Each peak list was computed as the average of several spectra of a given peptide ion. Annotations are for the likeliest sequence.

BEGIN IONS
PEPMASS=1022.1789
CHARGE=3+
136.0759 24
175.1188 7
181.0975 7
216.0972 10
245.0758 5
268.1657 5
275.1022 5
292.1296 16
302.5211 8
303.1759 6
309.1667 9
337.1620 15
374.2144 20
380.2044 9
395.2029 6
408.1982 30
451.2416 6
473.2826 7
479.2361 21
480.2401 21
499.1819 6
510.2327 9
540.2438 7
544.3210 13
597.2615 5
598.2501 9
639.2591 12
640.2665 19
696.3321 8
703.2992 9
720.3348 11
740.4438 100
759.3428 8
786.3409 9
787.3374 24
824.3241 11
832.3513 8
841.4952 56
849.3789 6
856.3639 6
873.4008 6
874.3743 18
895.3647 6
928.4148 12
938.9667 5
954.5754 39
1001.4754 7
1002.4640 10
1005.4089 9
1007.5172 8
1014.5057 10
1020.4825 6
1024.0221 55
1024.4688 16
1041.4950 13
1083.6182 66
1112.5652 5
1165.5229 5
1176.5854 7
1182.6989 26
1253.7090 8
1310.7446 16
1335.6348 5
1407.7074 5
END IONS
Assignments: imm Y 136.0759, y1 175.1188, NT internal 216.0972, PVA internal 268.1657, b2-NH3 275.1022, b2 292.1296, y3 303.1759, y4 374.2144, y5 473.2826, y6 544.3210, y8 740.4438, y9 841.4952, y10 954.5754, y21-NH3++ 1007.5172, y11 1083.6182, y12 1182.6989, y13 1253.7090, y14 1310.7446
Likeliest peptide: YQNTN(deam)IEGIYAVGDNTGAVELTPVAVAAGR (unlikely, 35%); else YQNTNIEGIYAVGDN(deam)TGAVELTPVAVAAGR (unlikely, 30%); else YQN(deam)TNIEGIYAVGDNTGAVELTPVAVAAGR (unlikely, 25%)
Species: Escherichia coli

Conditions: Species: Escherichia coli. The method of fragmentation was HCD.